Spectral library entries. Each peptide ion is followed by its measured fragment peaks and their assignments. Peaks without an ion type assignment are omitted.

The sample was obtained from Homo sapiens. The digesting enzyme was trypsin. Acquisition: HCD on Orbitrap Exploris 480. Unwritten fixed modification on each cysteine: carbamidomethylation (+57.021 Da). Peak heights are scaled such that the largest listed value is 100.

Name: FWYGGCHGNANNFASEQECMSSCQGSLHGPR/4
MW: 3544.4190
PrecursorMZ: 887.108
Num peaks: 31
120.080 85 imm. F
133.042 10 imm. C(cam)
136.075 12 imm. Y
159.092 17 imm. W
306.159 87 a2
329.190 51 y3
334.153 100 b2
466.249 14 y4
658.795 14 y12^2+
681.258 19 b12-17^2+
689.767 18 b12^2+
723.383 25 y7
738.811 18 y13^2+
803.329 21 y14^2+
851.454 10 y8
858.851 16 y15-17^2+
867.356 24 y15^2+
922.870 9 y16-18^2+
931.886 18 y16^2+
966.389 10 y17-18^2+
966.873 11 y17-17^2+
975.398 51 y17^2+
1002.400 17 y18-17^2+
1010.917 50 y18^2+
1011.415 73 y18^2+ 13C
1071.427 63 y29^3+
1084.443 11 y19^2+
1084.943 24 y19^2+ 13C
1098.503 17 y10
1185.541 33 y11
1319.550 11 y24^2+
Conf.: confident

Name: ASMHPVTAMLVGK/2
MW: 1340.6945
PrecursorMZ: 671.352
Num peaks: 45
110.071 49 imm. H
129.102 10 y1-18
130.086 4 y1-17
147.112 10 y1
159.076 2 b2
186.124 6 y2-18
187.107 2 y2-17
204.134 38 y2
235.119 2 internal-HP
241.111 6 internal-MH-28
269.106 5 internal-MH
272.105 3 b3-18
298.177 2 internal-PVT
303.202 14 y3
369.212 3 internal-PVTA
399.180 37 a4
409.163 4 b4-18
416.288 6 y4
427.174 42 b4
458.268 5 y9^2+
463.712 3 b9^2+
500.252 8 internal-PVTAM
517.796 7 y10-18^2+
524.224 2 b5
526.798 23 y10^2+
547.329 3 y5
592.314 3 y11^2+
613.335 16 internal-PVTAML
618.369 3 y6
623.298 4 b6
635.834 4 y12^2+
662.347 8 precursor-18^2+
719.407 7 y7
724.342 3 b7
777.370 3 b8-18
795.379 12 b8
818.470 6 y8
915.530 100 y9
926.421 30 b9
1011.508 4 a10
1021.489 2 b10-18
1039.502 30 b10
1052.596 7 y10
1138.566 15 b11
1195.594 4 b12
Conf.: confident